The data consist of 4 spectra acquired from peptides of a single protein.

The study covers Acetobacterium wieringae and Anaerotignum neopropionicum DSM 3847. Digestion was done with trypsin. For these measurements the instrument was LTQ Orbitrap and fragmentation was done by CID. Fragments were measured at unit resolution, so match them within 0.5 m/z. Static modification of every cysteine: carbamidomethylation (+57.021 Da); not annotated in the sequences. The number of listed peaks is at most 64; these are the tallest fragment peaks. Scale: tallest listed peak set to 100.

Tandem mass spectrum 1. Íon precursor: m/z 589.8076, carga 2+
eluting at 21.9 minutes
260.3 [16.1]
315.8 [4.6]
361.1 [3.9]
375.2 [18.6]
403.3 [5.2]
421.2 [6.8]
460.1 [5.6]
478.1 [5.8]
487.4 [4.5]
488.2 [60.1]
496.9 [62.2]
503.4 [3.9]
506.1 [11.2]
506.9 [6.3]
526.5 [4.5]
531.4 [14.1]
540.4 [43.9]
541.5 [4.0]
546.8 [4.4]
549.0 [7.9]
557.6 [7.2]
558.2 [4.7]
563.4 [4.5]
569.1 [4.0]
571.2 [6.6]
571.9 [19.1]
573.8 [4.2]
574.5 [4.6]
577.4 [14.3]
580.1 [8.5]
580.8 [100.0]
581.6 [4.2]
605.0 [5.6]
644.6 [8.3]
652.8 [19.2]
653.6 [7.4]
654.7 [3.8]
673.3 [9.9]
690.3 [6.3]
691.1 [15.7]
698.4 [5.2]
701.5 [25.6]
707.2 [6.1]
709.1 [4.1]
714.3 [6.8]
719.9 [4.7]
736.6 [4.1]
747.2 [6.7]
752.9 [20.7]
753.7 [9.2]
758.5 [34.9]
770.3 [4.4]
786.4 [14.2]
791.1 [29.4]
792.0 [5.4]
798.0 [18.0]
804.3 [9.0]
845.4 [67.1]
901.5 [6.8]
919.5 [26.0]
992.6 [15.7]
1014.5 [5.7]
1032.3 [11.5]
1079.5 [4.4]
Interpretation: VSM[Oxidation]SGGGVLDLK, 0.99
Fragment assignments: [(260.3, "y2"), (375.2, "y3"), (488.2, "y4"), (644.6, "y6"), (701.5, "y7"), (758.5, "y8"), (845.4, "y9"), (992.6, "y10"), (496.9, "y10(2+)"), (1079.5, "y11"), (540.4, "y11(2+)"), (421.2, "b4"), (478.1, "b5"), (804.3, "b9"), (919.5, "b10"), (1032.3, "b11"), (531.4, "y11-H2O(2+)"), (403.3, "b4-H2O"), (460.1, "b5-H2O"), (673.3, "b8-H2O"), (786.4, "b9-H2O"), (901.5, "b10-H2O"), (1014.5, "b11-H2O"), (580.8, "prec-H2O(2+)")]

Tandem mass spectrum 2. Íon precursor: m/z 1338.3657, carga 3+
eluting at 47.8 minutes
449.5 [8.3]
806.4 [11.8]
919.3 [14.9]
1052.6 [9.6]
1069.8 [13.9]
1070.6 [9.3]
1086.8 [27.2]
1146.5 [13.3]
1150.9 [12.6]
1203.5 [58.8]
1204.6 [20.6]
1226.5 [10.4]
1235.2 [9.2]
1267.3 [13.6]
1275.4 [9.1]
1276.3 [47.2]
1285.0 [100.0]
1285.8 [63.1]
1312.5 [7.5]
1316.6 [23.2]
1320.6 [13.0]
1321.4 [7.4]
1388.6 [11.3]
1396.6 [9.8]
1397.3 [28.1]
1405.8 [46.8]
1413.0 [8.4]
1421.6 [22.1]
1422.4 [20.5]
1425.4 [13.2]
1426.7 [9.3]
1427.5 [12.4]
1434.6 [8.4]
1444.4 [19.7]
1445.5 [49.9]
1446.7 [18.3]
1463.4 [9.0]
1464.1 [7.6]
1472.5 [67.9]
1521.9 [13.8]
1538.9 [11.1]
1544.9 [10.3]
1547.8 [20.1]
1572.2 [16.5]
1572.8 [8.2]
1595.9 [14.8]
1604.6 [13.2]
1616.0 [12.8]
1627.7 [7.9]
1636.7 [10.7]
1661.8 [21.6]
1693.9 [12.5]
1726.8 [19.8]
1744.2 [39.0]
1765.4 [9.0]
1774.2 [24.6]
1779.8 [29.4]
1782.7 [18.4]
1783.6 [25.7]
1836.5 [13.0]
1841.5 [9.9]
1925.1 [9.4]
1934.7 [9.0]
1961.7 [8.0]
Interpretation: ITQLATNQTVTGTDPATKPLSGSDAVEIGNLLDEIGTGSK, 0.99
Fragment assignments: [(806.4, "y8"), (919.3, "y9"), (1146.5, "y11"), (1203.5, "y12"), (1316.6, "y13"), (1445.5, "y14"), (1544.9, "y15"), (1961.7, "y20"), (1086.8, "y22(2+)"), (1150.9, "y23(2+)"), (1421.6, "y29(2+)"), (1472.5, "y30(2+)"), (1521.9, "y31(2+)"), (1572.2, "y32(2+)"), (1636.7, "y33(2+)"), (1744.2, "y35(2+)"), (1779.8, "y36(2+)"), (1444.4, "b14"), (1069.8, "b21(2+)"), (1235.2, "b25(2+)"), (1405.8, "b28(2+)"), (1434.6, "b29(2+)"), (1547.8, "b31(2+)"), (1604.6, "b32(2+)"), (1661.8, "b33(2+)"), (1726.8, "b34(2+)"), (1782.7, "b35(2+)"), (1464.1, "y30-NH3(2+)"), (1312.5, "b13-NH3"), (1396.6, "b28-H2O(2+)"), (1538.9, "b31-H2O(2+)"), (1285.0, "y26(2+) or b26(2+)"), (1427.5, "b14-NH3 or y14-H2O"), (1204.6, "y12 isotope"), (1446.7, "y14 isotope")]

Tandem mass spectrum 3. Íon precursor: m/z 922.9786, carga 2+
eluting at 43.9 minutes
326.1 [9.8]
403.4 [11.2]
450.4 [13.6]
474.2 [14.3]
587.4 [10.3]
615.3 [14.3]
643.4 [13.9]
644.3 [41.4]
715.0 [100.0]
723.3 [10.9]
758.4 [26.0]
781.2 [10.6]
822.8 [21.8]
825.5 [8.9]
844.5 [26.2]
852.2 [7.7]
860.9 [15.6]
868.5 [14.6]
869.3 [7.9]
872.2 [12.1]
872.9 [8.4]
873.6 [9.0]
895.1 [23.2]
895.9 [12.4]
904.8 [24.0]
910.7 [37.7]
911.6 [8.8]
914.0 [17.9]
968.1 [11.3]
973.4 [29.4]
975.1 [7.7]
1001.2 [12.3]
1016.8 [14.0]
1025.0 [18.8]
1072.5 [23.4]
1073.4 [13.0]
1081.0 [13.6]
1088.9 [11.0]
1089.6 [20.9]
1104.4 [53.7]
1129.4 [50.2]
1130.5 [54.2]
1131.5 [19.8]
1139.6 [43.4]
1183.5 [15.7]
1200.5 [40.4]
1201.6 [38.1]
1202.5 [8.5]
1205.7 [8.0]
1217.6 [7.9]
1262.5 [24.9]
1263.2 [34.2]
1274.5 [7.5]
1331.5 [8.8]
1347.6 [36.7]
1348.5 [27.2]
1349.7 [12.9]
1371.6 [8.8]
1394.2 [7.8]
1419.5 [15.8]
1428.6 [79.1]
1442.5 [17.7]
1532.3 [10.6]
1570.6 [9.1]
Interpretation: VTESPGGLMESLGLAGAGAK, 0.99
Fragment assignments: [(403.4, "y5"), (474.2, "y6"), (587.4, "y7"), (644.3, "y8"), (844.5, "y10"), (973.4, "y11"), (1104.4, "y12"), (1217.6, "y13"), (1274.5, "y14"), (1331.5, "y15"), (1428.6, "y16"), (715.0, "y16(2+)"), (758.4, "y17(2+)"), (822.8, "y18(2+)"), (873.6, "y19(2+)"), (872.2, "b9"), (1001.2, "b10"), (1371.6, "b14"), (1442.5, "b15"), (1570.6, "b17"), (1200.5, "y13-NH3"), (723.3, "b8-H2O"), (1183.5, "b12-H2O"), (914.0, "prec-H2O(2+)")]

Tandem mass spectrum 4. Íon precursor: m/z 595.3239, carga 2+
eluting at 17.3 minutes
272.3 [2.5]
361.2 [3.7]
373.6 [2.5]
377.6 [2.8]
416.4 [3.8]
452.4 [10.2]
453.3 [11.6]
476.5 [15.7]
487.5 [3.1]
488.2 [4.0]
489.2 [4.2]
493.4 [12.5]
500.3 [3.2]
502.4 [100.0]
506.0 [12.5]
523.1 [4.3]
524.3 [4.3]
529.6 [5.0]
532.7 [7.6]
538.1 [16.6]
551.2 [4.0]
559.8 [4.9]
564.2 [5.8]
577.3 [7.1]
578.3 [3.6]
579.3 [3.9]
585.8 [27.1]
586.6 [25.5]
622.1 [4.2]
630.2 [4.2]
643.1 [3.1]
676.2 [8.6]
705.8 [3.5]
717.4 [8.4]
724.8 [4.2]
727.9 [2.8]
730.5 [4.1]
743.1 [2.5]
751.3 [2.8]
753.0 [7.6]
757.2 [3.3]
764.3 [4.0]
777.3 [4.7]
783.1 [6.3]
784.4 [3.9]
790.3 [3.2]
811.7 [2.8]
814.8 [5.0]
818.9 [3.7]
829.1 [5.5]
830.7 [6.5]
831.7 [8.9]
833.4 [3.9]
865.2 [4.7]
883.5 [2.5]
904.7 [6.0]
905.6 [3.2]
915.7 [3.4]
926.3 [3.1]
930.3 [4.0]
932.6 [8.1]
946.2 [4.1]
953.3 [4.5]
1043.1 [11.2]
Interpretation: ADATNLKDTIK, 0.99
Fragment assignments: [(361.2, "y3"), (476.5, "y4"), (717.4, "y6"), (831.7, "y7"), (932.6, "y8"), (502.4, "y9(2+)"), (493.4, "y9-H2O(2+)")]

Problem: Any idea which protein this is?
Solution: Flagellar hook-associated protein 2 (FXB42_08965, A0A5D0WPJ0, Acetobacterium wieringae).

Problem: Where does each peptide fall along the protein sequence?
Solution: ITQLATNQTVTGTDPATKPLSGSDAVEIGNLLDEIGTGSK (123-162), VSMSGGGVLDLK (219-230), VTESPGGLMESLGLAGAGAK (339-358), ADATNLKDTIK (404-414).

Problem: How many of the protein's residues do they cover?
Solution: Residue count: 83 covered of 634 total (13%).